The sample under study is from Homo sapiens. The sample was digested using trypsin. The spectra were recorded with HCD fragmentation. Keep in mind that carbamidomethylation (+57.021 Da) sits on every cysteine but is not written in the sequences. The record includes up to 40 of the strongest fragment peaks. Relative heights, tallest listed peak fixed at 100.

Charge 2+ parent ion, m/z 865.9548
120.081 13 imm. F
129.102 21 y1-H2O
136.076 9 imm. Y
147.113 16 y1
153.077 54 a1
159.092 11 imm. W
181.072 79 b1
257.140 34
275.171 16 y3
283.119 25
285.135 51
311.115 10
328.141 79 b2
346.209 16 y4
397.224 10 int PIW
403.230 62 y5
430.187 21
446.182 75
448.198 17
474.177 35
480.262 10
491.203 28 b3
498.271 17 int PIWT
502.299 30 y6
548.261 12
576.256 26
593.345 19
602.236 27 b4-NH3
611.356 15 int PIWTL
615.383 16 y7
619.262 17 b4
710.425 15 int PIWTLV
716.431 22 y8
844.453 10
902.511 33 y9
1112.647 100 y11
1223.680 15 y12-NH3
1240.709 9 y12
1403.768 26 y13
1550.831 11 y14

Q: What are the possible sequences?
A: [Carbamyl]-HFYQPIWTLVGAGAK [firm]